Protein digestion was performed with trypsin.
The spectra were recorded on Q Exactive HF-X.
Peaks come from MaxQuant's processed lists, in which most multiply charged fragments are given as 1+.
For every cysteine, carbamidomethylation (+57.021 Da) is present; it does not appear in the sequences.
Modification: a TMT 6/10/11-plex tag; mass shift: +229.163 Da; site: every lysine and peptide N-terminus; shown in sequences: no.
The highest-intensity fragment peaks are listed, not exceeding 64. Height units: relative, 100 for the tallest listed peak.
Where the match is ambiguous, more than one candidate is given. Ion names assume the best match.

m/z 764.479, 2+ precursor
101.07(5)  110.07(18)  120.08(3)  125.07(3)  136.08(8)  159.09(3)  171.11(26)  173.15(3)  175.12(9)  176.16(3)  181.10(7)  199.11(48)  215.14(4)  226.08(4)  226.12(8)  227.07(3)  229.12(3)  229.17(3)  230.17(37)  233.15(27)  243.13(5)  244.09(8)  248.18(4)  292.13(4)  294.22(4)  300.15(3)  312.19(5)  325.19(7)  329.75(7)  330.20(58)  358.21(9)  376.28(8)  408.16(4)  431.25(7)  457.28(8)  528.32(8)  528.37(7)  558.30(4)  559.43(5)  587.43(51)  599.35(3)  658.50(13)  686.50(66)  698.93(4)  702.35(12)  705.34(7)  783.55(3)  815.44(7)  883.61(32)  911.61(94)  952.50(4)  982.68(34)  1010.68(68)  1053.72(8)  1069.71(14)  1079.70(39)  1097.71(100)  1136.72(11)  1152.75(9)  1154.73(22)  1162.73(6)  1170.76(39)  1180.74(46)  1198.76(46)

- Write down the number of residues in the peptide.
  Residue count: 10.

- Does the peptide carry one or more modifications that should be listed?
  No, none.

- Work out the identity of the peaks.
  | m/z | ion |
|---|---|
| 233.15 | y2 +TL |
| 330.20 | y3 +P |
| 431.25 | y4 +T |
| 587.43 | b1 +K |
| 686.50 | b2 +V |
| 783.55 | b3 +P |
| 911.61 | b4 +Q |
| 1010.68 | b5 +V |
| 1097.71 | b6 +S |
| 1198.76 | b7 +T |
| 698.93 | b9++ +PT |
| 215.14 | y2-H2O |
| 312.19 | y3-H2O |
| 1079.70 | b6-H2O |
| 1180.74 | b7-H2O |
| 559.43 | a1 |
| 658.50 | a2 |
| 883.61 | a4 |
| 982.68 | a5 |
| 1069.71 | a6 |
| 1170.76 | a7 |
| 171.11 | int. TP-CO |
| 181.10 | int. TP-H2O |
| 199.11 | int. TP |
| 226.12 | int. PQ |
| 300.15 | int. TPT |
| 325.19 | int. VPQ |
| 101.07 | imm. Q |
| 230.17 | tag ion |

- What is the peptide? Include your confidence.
  KVPQVSTPTL [very strong]

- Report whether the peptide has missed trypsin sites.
  No cut occurred after K1, so the count is 1.

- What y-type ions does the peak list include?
  y2, y3 and y4.